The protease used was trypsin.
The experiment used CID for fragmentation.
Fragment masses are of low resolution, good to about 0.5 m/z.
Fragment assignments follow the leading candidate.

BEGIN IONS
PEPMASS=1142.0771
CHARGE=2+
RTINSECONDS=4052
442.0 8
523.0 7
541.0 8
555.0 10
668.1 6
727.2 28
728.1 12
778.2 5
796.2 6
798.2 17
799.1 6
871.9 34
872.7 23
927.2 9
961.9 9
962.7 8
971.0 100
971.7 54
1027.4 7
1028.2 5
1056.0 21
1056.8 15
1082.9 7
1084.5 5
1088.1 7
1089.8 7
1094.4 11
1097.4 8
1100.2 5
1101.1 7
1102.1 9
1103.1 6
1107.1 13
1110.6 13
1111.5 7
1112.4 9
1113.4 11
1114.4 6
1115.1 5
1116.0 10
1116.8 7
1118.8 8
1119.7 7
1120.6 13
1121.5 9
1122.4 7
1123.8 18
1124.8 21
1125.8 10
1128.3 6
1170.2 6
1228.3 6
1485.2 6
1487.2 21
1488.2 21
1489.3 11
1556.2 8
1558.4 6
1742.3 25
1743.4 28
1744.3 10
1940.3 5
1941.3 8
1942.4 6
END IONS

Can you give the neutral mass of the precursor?
A neutral mass of 2282.140 Da follows from (m/z − 1.00728) × 2.

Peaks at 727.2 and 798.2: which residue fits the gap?
The separation is 71.0, consistent with alanine (A) at residue mass 71.0.

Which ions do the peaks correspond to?
727.2 is y6; 798.2 is y7; 927.2 is y8; 871.9 is y16^2; 971.0 is y18^2; 1027.4 is y19^2; 1056.0 is y20^2; 541.0 is b6; 796.2 is b9; 961.9 is y18-18^2; 523.0 is b6-18; 778.2 is b9-18; 1113.4 is y9 or b12; 728.1 is y6 iso1; 799.1 is y7 iso1

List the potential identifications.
{"TAGLPTPGTPYGGWEAPNVELR": "confident"}

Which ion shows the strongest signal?
At m/z 971.0: y18^2, corresponding to the last 18 residues (PTPGTPYGGWEAPNVELR), charge 2+.

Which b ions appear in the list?
b6 and b9.